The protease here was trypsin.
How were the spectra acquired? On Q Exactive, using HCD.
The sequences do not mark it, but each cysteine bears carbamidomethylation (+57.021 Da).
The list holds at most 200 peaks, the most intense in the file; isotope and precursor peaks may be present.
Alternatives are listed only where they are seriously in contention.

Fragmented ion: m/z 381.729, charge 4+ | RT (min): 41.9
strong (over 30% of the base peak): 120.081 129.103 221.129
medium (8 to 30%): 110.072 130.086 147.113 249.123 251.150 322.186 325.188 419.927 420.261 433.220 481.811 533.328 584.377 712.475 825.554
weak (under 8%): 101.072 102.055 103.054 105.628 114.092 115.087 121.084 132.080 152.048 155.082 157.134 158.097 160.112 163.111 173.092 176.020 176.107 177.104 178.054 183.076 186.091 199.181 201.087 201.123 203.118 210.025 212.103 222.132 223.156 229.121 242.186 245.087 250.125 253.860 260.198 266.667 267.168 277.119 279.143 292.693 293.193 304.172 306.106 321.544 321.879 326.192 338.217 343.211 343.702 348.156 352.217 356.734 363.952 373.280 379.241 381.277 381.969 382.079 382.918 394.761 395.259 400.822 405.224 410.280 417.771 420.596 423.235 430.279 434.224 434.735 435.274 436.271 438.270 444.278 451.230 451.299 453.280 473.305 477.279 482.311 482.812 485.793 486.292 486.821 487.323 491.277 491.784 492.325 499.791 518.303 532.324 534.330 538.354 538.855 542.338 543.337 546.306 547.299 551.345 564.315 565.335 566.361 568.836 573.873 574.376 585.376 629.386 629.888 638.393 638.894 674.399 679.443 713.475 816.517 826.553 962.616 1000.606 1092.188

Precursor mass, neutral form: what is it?
By the relation M = (m/z − 1.00728) × 4, M is 1522.887 Da.

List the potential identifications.
TFEALHLKPNLLK - high

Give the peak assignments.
[(102.06, "Imm-E"), (110.07, "Imm-H"), (120.08, "Imm-F"), (121.08, "Imm-F isotope"), (129.10, "y1-H2O"), (130.09, "y1-NH3"), (147.11, "y1"), (173.09, "int(EA-CO)"), (183.08, "int(EA-H2O)"), (201.09, "int(EA)"), (212.10, "int(PN)"), (221.13, "a2"), (222.13, "a2 isotope"), (223.16, "int(LH-CO)"), (242.19, "y2-H2O"), (249.12, "b2"), (250.13, "b2 isotope"), (251.15, "int(LH)"), (260.20, "y2"), (277.12, "int(FE)"), (292.69, "y5++"), (293.19, "y5++ isotope"), (321.54, "y8+++"), (321.88, "y8+++ isotope"), (322.19, "int(ALH)"), (325.19, "int(PNL)"), (326.19, "int(PNL) isotope"), (348.16, "int(FEA)"), (373.28, "y3"), (435.27, "int(ALHL)"), (438.27, "int(PNLL)"), (451.23, "int(EALH)"), (453.28, "int(LKPN)"), (481.81, "y8++"), (482.31, "y8++ isotope"), (482.81, "y8++ 2nd isotope"), (487.32, "y4"), (538.35, "y9++"), (538.86, "y9++ isotope"), (573.87, "y10++"), (574.38, "y10++ isotope"), (584.38, "y5"), (585.38, "y5 isotope"), (629.39, "y11-H2O++"), (629.89, "y11-H2O++ isotope"), (638.39, "y11++"), (638.89, "y11++ isotope"), (712.48, "y6"), (713.48, "y6 isotope"), (825.55, "y7"), (826.55, "y7 isotope"), (962.62, "y8")]

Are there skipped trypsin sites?
No.

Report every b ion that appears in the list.
b2.